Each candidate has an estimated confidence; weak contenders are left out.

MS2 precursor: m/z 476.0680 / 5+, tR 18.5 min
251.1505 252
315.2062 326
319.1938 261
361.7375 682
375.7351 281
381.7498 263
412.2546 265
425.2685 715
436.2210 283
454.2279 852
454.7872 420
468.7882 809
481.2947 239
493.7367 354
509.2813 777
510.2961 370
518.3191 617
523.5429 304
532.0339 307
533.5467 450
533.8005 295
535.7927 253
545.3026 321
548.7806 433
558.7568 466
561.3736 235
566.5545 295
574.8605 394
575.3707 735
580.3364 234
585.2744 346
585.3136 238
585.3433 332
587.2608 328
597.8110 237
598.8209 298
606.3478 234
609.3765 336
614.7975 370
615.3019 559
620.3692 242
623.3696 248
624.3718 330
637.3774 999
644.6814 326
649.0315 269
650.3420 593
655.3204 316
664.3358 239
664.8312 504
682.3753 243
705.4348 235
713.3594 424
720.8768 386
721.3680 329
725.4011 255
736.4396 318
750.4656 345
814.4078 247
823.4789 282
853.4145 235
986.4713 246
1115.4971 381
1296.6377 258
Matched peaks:
436.2210  y8²⁺
454.2279  y4
468.7882  b9²⁺
493.7367  y9²⁺
574.8605  b11²⁺
585.2744  y5
614.7975  y11²⁺
615.3019  y11²⁺+i
650.3420  y18³⁺
655.3204  y12-H2O²⁺
664.3358  y12²⁺
713.3594  y6
720.8768  y13²⁺
814.4078  y7
823.4789  b16-H2O²⁺
853.4145  y8-H2O
986.4713  y9
1115.4971  y10
ID: LSVKAKTAHIVLEDGTKMKGYS
Confidence: secure, 99%
Chemical formula: C105H178N28O32S
Error: +6.4 ppm
Share of listed intensity explained: 30%
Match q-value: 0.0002
Taxon: Mus musculus
Stretches of unproven order: L1-K4, A5-H9, K19-S22

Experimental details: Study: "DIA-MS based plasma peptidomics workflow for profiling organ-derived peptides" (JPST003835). Derived from Mus musculus. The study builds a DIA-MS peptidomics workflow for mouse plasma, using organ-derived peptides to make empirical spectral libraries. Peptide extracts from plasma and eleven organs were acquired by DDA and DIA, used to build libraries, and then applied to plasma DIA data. Sample conditions: material: liver; extract: endogenous peptide extract. Enzyme: none (no digestion step). MS instrument: timsTOF HT.